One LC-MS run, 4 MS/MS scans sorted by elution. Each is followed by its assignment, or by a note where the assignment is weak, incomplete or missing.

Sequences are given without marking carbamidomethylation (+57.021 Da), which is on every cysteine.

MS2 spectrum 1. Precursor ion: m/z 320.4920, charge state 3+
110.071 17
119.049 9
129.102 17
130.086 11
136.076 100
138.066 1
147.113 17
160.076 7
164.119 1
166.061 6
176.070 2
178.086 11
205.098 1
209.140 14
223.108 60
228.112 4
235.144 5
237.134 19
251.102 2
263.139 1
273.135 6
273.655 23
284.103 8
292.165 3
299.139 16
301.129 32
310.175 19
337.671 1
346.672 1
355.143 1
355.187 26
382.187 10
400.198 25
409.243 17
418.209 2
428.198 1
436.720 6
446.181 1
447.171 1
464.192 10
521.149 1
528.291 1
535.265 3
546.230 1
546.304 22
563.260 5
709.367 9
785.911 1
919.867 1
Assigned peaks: 147.11 y1 +K, 310.18 y2 +Y, 409.24 y3 +V, 546.30 y4 +H, 273.66 y4^2, 709.37 y5 +Y, 355.19 y5^2, 436.72 y6^2 +Y, 251.10 b2 +SY, 129.10 y1-18, 130.09 y1-17, 292.17 y2-18, 528.29 y4-18, 346.67 y5-17^2, 223.11 a2, 209.14 int. HV-28, 235.14 int. VY-28, 237.13 int. HV, 263.14 int. VY, 273.14 int. YH-28, 301.13 int. YH, 400.20 int. YHV, 464.19 int. YYH, 563.26 int. YYHV, 110.07 immonium H, 136.08 immonium Y
Proposed peptide: SYYHVYK
Conf.: 0.99
Measured neutral mass: 958.454 Da

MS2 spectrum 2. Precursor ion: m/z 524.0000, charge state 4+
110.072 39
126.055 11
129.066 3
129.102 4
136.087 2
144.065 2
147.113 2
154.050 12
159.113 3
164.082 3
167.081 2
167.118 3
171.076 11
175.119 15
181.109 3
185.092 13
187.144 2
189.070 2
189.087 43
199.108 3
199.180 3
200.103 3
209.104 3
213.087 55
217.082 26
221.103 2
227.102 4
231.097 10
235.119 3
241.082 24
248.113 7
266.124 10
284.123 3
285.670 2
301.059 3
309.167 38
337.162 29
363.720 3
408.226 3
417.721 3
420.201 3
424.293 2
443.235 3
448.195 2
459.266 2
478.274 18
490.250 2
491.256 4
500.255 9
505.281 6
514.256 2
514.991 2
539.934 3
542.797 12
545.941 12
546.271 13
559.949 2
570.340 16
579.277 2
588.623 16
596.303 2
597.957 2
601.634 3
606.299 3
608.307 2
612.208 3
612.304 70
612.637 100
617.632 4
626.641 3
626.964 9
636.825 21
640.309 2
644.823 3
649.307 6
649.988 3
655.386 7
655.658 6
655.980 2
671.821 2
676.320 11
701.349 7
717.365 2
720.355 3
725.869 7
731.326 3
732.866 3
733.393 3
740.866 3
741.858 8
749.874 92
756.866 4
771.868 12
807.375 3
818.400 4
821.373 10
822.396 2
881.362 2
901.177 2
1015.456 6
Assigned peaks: 175.12 y1 +R, 570.34 y5, 285.67 y5^2, 363.72 y6^2 +R, 478.27 y9^2 +GAT, 542.80 y10^2 +E, 608.31 y11^2 +M, 636.83 y12^2 +G, 701.35 y13^2 +E, 749.87 y14^2 +P, 500.26 y14^3, 818.40 y15^2 +H, 545.94 y15^3, 588.62 y17^3 +GA, 612.30 y18^3 +A, 740.87 y14-18^2, 241.08 b2-18, 231.10 a2, 200.10 int. AGA, 266.12 int. GAH, 284.12 int. PEG, 337.16 int. AGAH, 110.07 immonium H, 546.27 y15^3 13C, 612.64 y18^3 13C
Proposed peptide: [Acetyl]-SEAGAHPEGMEGATRPGLQR
Conf.: 0.99
Measured neutral mass: 2091.971 Da

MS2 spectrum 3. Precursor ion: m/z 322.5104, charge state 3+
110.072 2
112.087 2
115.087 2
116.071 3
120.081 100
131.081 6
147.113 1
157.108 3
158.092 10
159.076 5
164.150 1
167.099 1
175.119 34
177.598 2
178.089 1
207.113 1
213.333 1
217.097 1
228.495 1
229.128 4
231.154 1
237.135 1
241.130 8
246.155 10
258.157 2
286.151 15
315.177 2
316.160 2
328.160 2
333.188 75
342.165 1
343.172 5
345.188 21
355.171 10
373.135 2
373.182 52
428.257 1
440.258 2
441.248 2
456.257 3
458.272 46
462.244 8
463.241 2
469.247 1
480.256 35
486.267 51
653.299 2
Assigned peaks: 175.12 y1 +R, 246.16 y2 +A, 333.19 y3 +S, 167.10 y3^2, 480.26 y4 +F, 286.15 b2 +RE, 373.18 b3 +S, 486.27 b4 +L, 157.11 y1-18, 158.09 y1-17, 229.13 y2-17, 315.18 y3-18, 316.16 y3-17, 462.24 y4-18, 355.17 b3-18, 178.09 b3-18^2, 258.16 a2, 345.19 a3, 458.27 a4, 131.08 int. SA-28, 159.08 int. SA, 112.09 immonium R-17, 120.08 immonium F
Proposed peptide: RESLFSAR
Conf.: 0.99
Measured neutral mass: 964.509 Da

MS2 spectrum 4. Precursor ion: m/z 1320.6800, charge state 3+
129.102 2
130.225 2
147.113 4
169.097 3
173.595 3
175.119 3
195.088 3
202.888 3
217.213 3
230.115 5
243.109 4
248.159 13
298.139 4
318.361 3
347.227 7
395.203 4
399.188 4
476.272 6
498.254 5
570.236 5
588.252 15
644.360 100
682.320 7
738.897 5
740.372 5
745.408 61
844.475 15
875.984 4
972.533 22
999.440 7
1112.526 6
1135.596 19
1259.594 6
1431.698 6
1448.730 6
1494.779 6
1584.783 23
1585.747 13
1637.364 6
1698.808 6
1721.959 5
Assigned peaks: 147.11 y1 +K, 248.16 y2 +T, 347.23 y3 +V, 476.27 y4 +E, 644.36 y6 +PA, 745.41 y7 +T, 844.48 y8 +V, 972.53 y10 +GA, 1135.60 y11 +Y, 1448.73 y14 +QGQ, 230.12 b3 +GAT, 740.37 b7, 1494.78 b15, 129.10 y1-18, 1431.70 y14-17, 738.90 b15-18^2, 169.10 int. PA, 298.14 int. PAE, 399.19 int. TPAE, 498.25 int. PAEVT
Proposed peptide: GATIPYHPSLSLGTVLLSAN[Deamidated]QGFSVQGQYGAVTPAEVTK
Conf.: 0.50
Also possible: GATIPYHPSLSLGTVLLSANQ[Deamidated]GFSVQGQYGAVTPAEVTK, 0.25; GATIPYHPSLSLGTVLLSANQGFSVQGQYGAVTPAEVTK picked at isotope +1, 0.10
Measured neutral mass: 3959.018 Da

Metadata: The sample comes from Homo sapiens. The proteins were cleaved with trypsin. Precursors were fragmented using HCD.